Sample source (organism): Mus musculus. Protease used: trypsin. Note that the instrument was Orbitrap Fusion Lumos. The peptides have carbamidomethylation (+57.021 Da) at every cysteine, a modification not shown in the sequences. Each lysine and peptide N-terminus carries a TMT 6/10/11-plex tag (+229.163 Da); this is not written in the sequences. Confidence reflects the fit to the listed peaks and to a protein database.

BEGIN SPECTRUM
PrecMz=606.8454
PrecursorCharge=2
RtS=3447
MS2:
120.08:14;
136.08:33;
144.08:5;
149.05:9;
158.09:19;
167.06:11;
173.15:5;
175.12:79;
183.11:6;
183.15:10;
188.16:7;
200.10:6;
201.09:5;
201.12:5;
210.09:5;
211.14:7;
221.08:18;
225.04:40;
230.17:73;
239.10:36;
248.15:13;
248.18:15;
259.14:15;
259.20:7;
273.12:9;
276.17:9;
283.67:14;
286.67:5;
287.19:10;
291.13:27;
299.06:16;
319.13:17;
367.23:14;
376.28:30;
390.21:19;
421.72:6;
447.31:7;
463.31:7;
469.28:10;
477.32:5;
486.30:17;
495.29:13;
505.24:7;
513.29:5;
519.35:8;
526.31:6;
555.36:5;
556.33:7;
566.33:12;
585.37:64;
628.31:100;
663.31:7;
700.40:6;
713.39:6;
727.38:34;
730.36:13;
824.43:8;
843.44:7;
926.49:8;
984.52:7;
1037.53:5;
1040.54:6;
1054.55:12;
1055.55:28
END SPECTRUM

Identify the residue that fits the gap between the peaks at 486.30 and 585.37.
The peaks are 99.07 apart, matching valine (V) with residue mass 99.07.

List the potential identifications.
GPEDVPITR
Confidence: secure, 99%

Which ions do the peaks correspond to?
158.09: y1-NH3
175.12: y1
230.17: whole tag
259.14: y2-NH3
259.20: a1
276.17: y2
287.19: b1
469.28: y4-NH3
486.30: y4
513.29: b3
585.37: y5
628.31: b4
700.40: y6
727.38: b5
824.43: b6
926.49: y8

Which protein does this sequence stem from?
Friend virus susceptibility protein 1 (Fv1, P70213), residues 380 to 388; the same sequence is also encoded elsewhere (other genes: 4).

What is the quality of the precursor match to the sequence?
We calculate m/z 606.8429, so the error is +4.1 ppm.

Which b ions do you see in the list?
b1, b3, b4, b5 and b6.

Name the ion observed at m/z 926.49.
The signal at m/z 926.49 is annotated y8: the last 8 residues (PEDVPITR), charge 1+.